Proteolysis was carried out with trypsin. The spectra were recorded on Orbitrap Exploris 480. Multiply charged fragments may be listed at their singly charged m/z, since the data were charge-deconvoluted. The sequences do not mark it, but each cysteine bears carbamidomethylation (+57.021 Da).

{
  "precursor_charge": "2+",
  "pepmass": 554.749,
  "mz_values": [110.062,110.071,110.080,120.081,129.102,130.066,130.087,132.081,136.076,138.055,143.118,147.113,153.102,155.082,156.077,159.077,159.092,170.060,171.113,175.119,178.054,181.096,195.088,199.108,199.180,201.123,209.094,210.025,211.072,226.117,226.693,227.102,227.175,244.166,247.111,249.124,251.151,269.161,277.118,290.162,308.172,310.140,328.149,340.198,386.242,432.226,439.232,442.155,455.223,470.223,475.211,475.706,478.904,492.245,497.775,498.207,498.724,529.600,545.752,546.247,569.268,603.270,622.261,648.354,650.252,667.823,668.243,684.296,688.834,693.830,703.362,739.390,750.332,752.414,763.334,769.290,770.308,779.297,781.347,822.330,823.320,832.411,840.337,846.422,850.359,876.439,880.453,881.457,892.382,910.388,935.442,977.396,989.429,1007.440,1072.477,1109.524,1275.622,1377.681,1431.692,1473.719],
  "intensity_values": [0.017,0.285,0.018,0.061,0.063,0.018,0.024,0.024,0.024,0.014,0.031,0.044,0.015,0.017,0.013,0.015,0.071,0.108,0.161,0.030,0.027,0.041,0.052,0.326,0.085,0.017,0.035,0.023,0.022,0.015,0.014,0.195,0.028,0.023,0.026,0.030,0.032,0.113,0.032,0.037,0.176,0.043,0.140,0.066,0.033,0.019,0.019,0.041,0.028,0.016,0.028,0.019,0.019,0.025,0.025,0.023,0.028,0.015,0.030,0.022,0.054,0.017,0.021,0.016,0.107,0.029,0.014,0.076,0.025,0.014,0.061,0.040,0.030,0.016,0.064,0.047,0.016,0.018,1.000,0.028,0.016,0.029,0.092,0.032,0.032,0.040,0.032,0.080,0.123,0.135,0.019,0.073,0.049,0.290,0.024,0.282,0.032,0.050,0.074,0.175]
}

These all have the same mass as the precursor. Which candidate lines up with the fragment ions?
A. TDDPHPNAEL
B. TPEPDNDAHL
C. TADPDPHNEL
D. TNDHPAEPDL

B

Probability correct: 0.99
Annotated peaks: 110.071 (imm. H), 171.113 (a2), 181.096 (b2-H2O), 199.108 (b2), 209.094 (int. PE-H2O), 227.102 (int. PE), 251.151 (y2-H2O), 269.161 (y2), 310.140 (b3-H2O), 328.149 (b3), 340.198 (y3), 442.155 (int. PDND), 455.223 (y4), 569.268 (y5), 650.252 (int. PDNDAH), 684.296 (y6), 763.334 (y7-H2O), 781.347 (y7), 822.330 (b8-H2O), 840.337 (b8), 892.382 (y8-H2O), 910.388 (y8), 977.396 (b9), 989.429 (y9-H2O), 1007.440 (y9)